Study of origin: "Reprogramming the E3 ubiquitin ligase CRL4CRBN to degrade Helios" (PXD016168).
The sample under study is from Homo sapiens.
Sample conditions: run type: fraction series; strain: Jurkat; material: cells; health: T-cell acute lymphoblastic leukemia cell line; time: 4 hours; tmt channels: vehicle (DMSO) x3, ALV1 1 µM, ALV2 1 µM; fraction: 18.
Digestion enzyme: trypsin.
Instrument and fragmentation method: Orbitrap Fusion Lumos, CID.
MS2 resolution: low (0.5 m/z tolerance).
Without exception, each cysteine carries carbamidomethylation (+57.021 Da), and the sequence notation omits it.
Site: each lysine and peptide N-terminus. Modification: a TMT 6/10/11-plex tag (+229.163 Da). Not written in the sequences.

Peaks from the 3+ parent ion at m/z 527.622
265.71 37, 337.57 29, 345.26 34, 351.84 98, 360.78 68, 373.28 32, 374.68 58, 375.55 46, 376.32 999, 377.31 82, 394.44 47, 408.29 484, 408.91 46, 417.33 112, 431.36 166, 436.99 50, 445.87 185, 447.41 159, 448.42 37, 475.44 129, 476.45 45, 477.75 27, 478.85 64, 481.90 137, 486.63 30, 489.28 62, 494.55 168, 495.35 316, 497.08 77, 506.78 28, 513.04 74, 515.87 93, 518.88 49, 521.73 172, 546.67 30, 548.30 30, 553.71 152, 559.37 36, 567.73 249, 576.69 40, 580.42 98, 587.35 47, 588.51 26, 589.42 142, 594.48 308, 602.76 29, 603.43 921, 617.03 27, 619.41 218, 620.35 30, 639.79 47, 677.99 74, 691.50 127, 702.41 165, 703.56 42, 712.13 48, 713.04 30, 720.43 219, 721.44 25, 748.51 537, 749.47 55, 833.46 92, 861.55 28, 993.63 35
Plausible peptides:
- GCTATLGN[-17.0265]FAK	medium, 75%
- something unlisted	very low, 25%
Measured neutral mass: 1579.844 Da
Annotation:
y1 376.32
y2 447.41
y3 594.48
y4 691.50
y5 748.51
y6 861.55
y6^2 431.36
y7^2 481.90
b3 548.30
b4 619.41
b5 720.43
b5^2 360.78
b6 833.46
b6^2 417.33
b7^2 445.87
b8^2 494.55
b10^2 603.43
b5-H2O 702.41
b5-H2O^2 351.84
b6-H2O^2 408.29
b9^2 or y9^2 567.73
prec-H2O^3 521.73
y1 isotope 377.31
y2 isotope 448.42
b4 isotope 620.35
b5-H2O isotope 703.56
b5 isotope 721.44
y5 isotope 749.47